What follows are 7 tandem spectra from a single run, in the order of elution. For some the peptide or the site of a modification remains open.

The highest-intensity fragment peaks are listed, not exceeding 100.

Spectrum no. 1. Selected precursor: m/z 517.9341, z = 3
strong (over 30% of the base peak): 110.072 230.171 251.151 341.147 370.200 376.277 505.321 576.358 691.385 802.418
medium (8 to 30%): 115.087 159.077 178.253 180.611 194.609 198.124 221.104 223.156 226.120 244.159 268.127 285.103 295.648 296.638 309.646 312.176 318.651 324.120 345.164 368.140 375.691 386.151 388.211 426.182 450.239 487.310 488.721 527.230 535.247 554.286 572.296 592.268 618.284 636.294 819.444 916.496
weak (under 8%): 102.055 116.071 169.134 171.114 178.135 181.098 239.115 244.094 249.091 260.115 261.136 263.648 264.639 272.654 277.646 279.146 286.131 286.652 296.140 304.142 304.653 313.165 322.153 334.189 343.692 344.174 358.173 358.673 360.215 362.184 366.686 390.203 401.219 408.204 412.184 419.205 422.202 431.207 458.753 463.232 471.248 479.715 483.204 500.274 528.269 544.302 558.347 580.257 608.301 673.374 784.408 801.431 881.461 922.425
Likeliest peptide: HIHM[+15.9949]TPQDAEK[+229.1629], 0.99
Chemical formula: C63[13C]4H107N18[15N]O21S; Protein's organism: Desulfitobacterium hafniense; Order not fixed by the main ion series: H1-I2
Interpreted peaks:
y1	376.277
y2	505.321
y3	576.358
y4	691.385
y5	819.444
y6	916.496
y6++	458.753
b2	251.151
b3	388.211
b3++	194.609
b4	535.247
b4++	268.127
b5	636.294
b5++	318.651
b7++	431.207
b8++	488.721
y2-H2O	487.310
y2-H2O++	244.159
y3-H2O	558.347
y4-H2O	673.374
y5-H2O	801.431
y5-NH3	802.418
y5-H2O++	401.219
y6-NH3++	450.239
y7-H2O++	500.274
b3-H2O	370.200
b4-CH4SO	471.248
b5-CH4SO	572.296
b5-H2O	618.284
b5-H2O++	309.646
b6-H2O++	358.173
b7-H2O++	422.202
b8-H2O++	479.715
a2	223.156
a3	360.215
a5	608.301
int PQ-CO	198.124
int PQ	226.120
int QD	244.094
int M[+15.9949]T	249.091
int HM[+15.9949]	285.103
int PQD	341.147
int HM[+15.9949]T-H2O	368.140
int HM[+15.9949]T	386.151
int PQDA	412.184
int HM[+15.9949]TP	483.204
Imm-E	102.055
Imm-H	110.072
tag ion	230.171

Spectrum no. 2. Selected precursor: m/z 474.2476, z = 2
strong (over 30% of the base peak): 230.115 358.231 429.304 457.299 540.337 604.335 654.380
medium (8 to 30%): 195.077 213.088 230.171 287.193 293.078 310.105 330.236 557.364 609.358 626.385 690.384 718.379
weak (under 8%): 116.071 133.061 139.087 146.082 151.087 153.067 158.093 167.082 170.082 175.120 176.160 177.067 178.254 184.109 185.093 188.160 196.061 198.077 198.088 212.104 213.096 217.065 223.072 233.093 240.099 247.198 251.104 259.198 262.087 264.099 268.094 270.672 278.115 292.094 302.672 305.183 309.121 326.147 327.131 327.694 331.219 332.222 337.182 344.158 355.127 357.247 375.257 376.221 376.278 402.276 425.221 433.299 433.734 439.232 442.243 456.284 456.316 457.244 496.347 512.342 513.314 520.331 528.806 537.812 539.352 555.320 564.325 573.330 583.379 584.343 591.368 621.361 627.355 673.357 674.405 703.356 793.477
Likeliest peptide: [+229.1629]-GAVM[+15.9949]NPN, 0.99
Chemical formula: C36[13C]4H67N10[15N]O13S; Protein's organism: Desulfitobacterium hafniense; Order not fixed by the main ion series: none
Interpreted peaks:
y1	133.061
y2	230.115
y3	344.158
b1	287.193
b2	358.231
b3	457.299
b4	604.335
b5	718.379
y2-H2O	212.104
y2-NH3	213.088
y3-H2O	326.147
y3-NH3	327.131
b4-CH4SO	540.337
b5-CH4SO	654.380
a1	259.198
a2	330.236
a3	429.304
a5	690.384
int M[+15.9949]N	262.087
tag ion	230.171

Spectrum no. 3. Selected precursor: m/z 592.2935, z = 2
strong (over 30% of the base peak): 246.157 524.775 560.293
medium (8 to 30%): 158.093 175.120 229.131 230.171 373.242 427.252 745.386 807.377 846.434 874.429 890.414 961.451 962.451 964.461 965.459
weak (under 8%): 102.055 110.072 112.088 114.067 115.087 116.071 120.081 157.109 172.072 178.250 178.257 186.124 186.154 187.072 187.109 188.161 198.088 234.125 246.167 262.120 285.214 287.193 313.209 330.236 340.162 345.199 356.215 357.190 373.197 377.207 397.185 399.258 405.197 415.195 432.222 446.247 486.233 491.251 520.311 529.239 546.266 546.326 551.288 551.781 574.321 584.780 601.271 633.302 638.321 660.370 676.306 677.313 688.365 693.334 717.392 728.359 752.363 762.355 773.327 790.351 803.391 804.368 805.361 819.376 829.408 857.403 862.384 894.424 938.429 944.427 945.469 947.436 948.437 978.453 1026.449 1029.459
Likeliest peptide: [+229.1629]-M[+15.9949]NFNGEAR, 0.99
Chemical formula: C46[13C]4H79N14[15N]O16S; Protein's organism: Desulfitobacterium hafniense; Order not fixed by the main ion series: G5-E6
Interpreted peaks:
y1	175.120
y2	246.157
y4	432.222
y5	546.266
y6	693.334
y7	807.377
b1	377.207
b2	491.251
b3	638.321
b4	752.363
b6	938.429
y1-H2O	157.109
y1-NH3	158.093
y2-NH3	229.131
y3-H2O	357.190
y4-NH3	415.195
y5-NH3	529.239
y6-NH3	676.306
y7-NH3	790.351
b2-CH4SO	427.252
b3-CH4SO	574.321
b4-CH4SO	688.365
b5-CH4SO	745.386
b6-CH4SO	874.429
b7-CH4SO	945.469
prec-CH4SO++	560.293
Imm-E	102.055
Imm-R-NH3	112.088
Imm-F	120.081
tag ion	230.171

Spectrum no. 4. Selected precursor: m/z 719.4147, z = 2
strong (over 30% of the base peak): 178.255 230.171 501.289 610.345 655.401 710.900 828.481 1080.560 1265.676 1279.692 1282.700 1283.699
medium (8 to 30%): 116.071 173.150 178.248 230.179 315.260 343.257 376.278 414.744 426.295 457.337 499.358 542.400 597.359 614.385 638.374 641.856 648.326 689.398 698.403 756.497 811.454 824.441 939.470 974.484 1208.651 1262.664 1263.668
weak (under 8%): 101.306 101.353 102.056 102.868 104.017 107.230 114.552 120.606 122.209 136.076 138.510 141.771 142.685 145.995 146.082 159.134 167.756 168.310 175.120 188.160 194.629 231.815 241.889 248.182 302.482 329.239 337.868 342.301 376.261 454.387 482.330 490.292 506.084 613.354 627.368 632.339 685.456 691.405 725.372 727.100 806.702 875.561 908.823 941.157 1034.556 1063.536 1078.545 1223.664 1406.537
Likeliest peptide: [+229.1629]-IRDVDM[+31.9898]AK[+229.1629], 0.90
Chemical formula: C55[13C]8H110N14[15N]2O19S; Protein's organism: Desulfitobacterium hafniense; Order not fixed by the main ion series: M6-A7
Interpreted peaks:
y1	376.278
y3	610.345
y4	725.372
y5	824.441
y6	939.470
b1	343.257
b2	499.358
b3	614.385
b5	828.481
b5++	414.744
y7-NH3	1078.545
b2-NH3	482.330
b3-NH3	597.359
b5-NH3	811.454
b6-NH3	974.484
a1	315.260
prec-NH3++	710.900
tag ion	230.171

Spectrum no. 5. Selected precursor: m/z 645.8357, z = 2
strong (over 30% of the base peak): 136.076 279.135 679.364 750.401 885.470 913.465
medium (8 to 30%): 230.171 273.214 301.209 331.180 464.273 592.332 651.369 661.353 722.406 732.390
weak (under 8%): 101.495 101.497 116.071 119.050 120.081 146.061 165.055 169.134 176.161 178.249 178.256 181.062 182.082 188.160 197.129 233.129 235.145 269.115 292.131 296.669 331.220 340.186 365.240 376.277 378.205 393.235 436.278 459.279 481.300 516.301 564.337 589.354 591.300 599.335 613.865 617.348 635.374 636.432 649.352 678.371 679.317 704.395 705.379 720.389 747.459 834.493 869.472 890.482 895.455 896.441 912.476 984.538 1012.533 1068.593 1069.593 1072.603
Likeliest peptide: [+229.1629]-AYQSAYVPY, 0.99
Chemical formula: C59[13C]4H88N11[15N]O17; Protein's organism: Desulfitobacterium hafniense; Order not fixed by the main ion series: none
Interpreted peaks:
y1	182.082
y2	279.135
y3	378.205
b1	301.209
b2	464.273
b3	592.332
b4	679.364
b5	750.401
b6	913.465
b7	1012.533
b4-H2O	661.353
b5-H2O	732.390
b6-H2O	895.455
b6-NH3	896.441
a1	273.214
a2	436.278
a3	564.337
a4	651.369
a5	722.406
a6	885.470
a7	984.538
int VP-CO	169.134
int VP	197.129
int YQ	292.131
Imm-Y	136.076
tag ion	230.171

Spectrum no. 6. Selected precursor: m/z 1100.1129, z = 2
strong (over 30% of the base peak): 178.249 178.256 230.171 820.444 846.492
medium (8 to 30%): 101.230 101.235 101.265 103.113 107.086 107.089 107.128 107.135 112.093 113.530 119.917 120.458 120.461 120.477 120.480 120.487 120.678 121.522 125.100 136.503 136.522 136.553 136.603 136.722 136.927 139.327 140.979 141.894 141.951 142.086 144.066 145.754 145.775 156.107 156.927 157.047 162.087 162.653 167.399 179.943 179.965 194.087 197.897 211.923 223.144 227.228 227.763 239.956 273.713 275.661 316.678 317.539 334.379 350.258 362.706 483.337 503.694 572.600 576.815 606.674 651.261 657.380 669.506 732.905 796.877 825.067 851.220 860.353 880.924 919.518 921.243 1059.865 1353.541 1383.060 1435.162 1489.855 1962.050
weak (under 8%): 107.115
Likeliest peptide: [+229.1629]-IQEGYVYGTLPANSTK[+229.1629], 0.55
Interpreted peaks:
y6	846.492
b4	657.380
b5	820.444
b6	919.518
tag ion	230.171

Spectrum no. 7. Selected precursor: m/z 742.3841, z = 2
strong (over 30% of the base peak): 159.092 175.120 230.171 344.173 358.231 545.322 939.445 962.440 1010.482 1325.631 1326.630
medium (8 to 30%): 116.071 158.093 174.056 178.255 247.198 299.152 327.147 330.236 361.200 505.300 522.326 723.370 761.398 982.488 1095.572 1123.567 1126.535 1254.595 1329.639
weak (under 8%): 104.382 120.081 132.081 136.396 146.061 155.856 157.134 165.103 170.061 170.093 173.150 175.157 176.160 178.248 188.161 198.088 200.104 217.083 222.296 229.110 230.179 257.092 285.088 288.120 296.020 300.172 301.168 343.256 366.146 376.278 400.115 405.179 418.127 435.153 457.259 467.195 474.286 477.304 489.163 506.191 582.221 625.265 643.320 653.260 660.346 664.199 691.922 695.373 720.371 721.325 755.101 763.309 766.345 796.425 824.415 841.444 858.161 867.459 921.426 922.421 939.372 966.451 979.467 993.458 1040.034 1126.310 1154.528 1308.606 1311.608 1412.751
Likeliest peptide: [+229.1629]-QFW[+31.9898]TDAIWR, 0.90
Chemical formula: C67[13C]4H99N16[15N]O18; Protein's organism: Desulfitobacterium hafniense; Order not fixed by the main ion series: none
Interpreted peaks:
y1	175.120
y2	361.200
y3	474.286
y4	545.322
y5	660.346
y6	761.398
y7	979.467
y8	1126.535
b1	358.231
b2	505.300
b3	723.370
b4	824.415
b5	939.445
b6	1010.482
b7	1123.567
y1-NH3	158.093
y2-NH3	344.173
y3-NH3	457.259
y5-NH3	643.320
y7-NH3	962.440
b5-H2O	921.426
b5-NH3	922.421
b6-NH3	993.458
a1	330.236
a2	477.304
a3	695.373
a4	796.425
a6	982.488
a7	1095.572
int TD	217.083
int TDA	288.120
int IW	300.172
int FW[+31.9898]	366.146
int W[+31.9898]TD	435.153
int FW[+31.9898]T	467.195
int W[+31.9898]TDA	506.191
int FW[+31.9898]TD	582.221
Imm-F	120.081
Imm-W	159.092
tag ion	230.171

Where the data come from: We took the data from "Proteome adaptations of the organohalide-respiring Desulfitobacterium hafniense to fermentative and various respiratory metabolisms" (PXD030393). Sampled organism(s): Desulfitobacterium hafniense DCB-2. Desulfitobacterium hafniense strain DCB-2 was grown in six conditions (pyruvate fermentation and five respiratory combinations of electron donors: pyruvate, lactate, H2; and acceptors: fumarate, the organohalide 3-chloro-4-hydroxyphenylacetate) to identify proteins linked to each energy metabolism. Triplicate cultures (18 samples) were split over two TMT10plex sets with a pooled bridge channel, each set fractionated into 12 OFF-Gel fractions. Enzyme used for proteolysis: trypsin. Acquisition details: instrument Orbitrap Fusion Lumos, fragmentation HCD.